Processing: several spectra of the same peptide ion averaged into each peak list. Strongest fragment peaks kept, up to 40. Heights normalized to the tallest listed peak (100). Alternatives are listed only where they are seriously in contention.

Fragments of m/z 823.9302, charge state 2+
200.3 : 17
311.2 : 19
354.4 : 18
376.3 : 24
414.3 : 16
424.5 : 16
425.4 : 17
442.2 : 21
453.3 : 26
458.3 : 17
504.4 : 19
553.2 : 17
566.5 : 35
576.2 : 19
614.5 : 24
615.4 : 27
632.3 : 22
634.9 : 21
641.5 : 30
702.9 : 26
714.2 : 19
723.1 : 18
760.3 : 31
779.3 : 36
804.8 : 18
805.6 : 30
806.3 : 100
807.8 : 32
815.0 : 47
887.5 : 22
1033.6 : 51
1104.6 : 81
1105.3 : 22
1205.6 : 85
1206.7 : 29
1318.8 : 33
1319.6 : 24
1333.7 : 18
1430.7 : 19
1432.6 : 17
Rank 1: KAELTAC[Carbamidomethyl]LQQQASAK - confident, 99%
Elemental formula: C68H119N21O24S; Theoretical neutral mass: 1645.8458 Da; Explained intensity: 54%; Order taken from the database: K1-A2, C7-L8, A12-K15
Annotated peaks:
200.3  b2
311.2  b3-H2O
376.3  y4
414.3  a4
425.4  b4-NH3
442.2  b4
504.4  y5
614.5  b6
615.4  y6-NH3
632.3  y6
760.3  y7 or y14^2+
815.0  prec-H2O^2+
887.5  b8
1033.6  y9
1104.6  y10
1205.6  y11
1206.7  y11 isotope
1318.8  y12
1319.6  y12 isotope
1430.7  y13-NH3

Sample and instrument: Species of origin: Escherichia coli. These are HCD spectra. Expect fragment mass errors of up to 0.5 m/z.